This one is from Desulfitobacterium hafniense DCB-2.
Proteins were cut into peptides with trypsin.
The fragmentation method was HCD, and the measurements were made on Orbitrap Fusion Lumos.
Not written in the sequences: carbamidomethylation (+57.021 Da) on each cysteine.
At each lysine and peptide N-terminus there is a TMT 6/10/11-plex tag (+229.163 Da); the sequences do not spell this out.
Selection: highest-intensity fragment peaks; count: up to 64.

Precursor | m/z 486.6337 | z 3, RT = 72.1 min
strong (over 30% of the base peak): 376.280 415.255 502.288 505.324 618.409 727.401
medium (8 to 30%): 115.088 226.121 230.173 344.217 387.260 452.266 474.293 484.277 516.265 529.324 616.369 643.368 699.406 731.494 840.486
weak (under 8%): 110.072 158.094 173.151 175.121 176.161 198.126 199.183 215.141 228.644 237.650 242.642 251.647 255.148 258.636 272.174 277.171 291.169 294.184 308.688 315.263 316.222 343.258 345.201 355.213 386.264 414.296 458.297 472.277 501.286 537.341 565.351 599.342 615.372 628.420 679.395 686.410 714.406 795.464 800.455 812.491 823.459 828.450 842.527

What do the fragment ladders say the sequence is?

The precursor sits at m/z 486.6337 with charge 3+, so the neutral mass is 1456.879 Da.

y series (read from the C-terminus; start 19.018, water plus a proton):
y1 376.280: +357.262 = K(+229.16)
y2 505.324: +129.044 = E
y3 618.409: +113.085 = L/I
y4 731.494: +113.085 = L/I
Last y ion to whole peptide (MH+): 726.39 = a gap that this step does not resolve

b series | from N-terminus | start H+ (1.007):
b1 344.217: +343.210 = N with the terminal +229.16
b2 415.255: +71.038 = A
b3 502.288: +87.033 = S
b4 599.342: +97.054 = P
b5 727.401: +128.059 = Q
b6 840.486: +113.085 = L/I
Taking water and the last b ion from MH+ leaves 599.39 = a gap that this step does not resolve

The assignment is NASPQLIEK, and calculation gives its mass as 1456.866 Da. These steps cannot tell L from I.

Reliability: 0.99
Assignments:
m/z 198.126: int. PQ-CO
m/z 226.121: int. PQ
m/z 230.173: cleaved tag
m/z 316.222: a1
m/z 344.217: b1
m/z 376.280: y1
m/z 387.260: a2
m/z 415.255: b2
m/z 474.293: a3
m/z 484.277: b3-H2O
m/z 502.288: b3
m/z 505.324: y2
m/z 599.342: b4
m/z 618.409: y3
m/z 699.406: a5
m/z 727.401: b5
m/z 731.494: y4
m/z 812.491: a6
m/z 823.459: b6-NH3
m/z 840.486: b6
m/z 842.527: y5-NH3
Probably co-isolated: LADNANLPM[Oxidation]PR/3 at m/z 486.27, with y1 175.121, y2 272.174, b2 414.296, y4 516.265, b3 529.324, b4 643.368, b5 714.406, b6 828.450